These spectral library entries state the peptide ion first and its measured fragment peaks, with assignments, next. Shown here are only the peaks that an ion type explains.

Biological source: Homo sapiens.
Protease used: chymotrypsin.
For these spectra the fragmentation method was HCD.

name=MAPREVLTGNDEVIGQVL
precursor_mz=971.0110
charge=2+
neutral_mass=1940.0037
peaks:
231.170|0.190 [y2]
285.156|0.274 [internal GQV]
299.172|0.251 [internal IGQ]
398.240|0.153 [y4-H2O]
657.313|0.523 [b12 2+]
684.350|0.196 [b6]
706.847|0.535 [b13 2+]
797.435|0.365 [b7]
855.931|0.136 [b16 2+]
898.483|0.261 [b8]
905.463|0.214 [b17 2+]
962.001|0.193 [precursor-H2O 2+]
1184.575|0.167 [b11]
1313.618|0.491 [b12]
1384.692|0.153 [a13]
1412.687|1.000 [b13]
1497.776|0.189 [a14]
1525.770|0.801 [b14]
1582.790|0.223 [b15]
Confidence: 0.99

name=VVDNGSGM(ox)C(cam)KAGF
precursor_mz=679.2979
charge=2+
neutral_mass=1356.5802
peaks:
120.081|0.070 [Imm-F]
166.087|0.155 [y1]
171.150|1.000 [a2]
199.145|0.431 [b2]
202.083|0.028 [internal GSG]
215.103|0.032 [internal VD]
223.108|0.146 [y2]
230.078|0.061 [internal DN]
287.099|0.045 [internal DNG]
289.134|0.109 [internal C(cam)K]
294.146|0.036 [y3]
314.172|0.148 [b3]
329.147|0.032 [internal VDN]
386.168|0.030 [internal VDNG]
422.241|0.118 [y4]
428.216|0.032 [b4]
465.696|0.024 [y9 2+]
468.211|0.026 [b5-NH3]
485.237|0.038 [b5]
493.191|0.030 [internal GM(ox)C(cam)K]
571.226|0.029 [y11-H2O 2+]
571.720|0.026 [y11-NH3 2+]
580.227|0.031 [y11 2+]
582.272|0.166 [y5]
621.252|0.051 [y12-NH3 2+]
629.765|0.027 [y12 2+]
722.331|0.058 [y7-CH4SO]
729.308|0.055 [y6]
786.329|0.249 [y7]
809.363|0.048 [y8-CH4SO]
855.345|0.036 [y8-H2O]
866.385|0.080 [y9-CH4SO]
873.360|0.206 [y8]
912.371|0.025 [y9-H2O]
930.382|0.265 [y9]
980.427|0.073 [y10-CH4SO]
1027.401|0.034 [y10-NH3]
1044.426|0.168 [y10]
1095.455|0.229 [y11-CH4SO]
1141.442|0.051 [y11-H2O]
1142.429|0.138 [y11-NH3]
1159.453|0.496 [y11]
1258.521|0.048 [y12]
Confidence: 0.99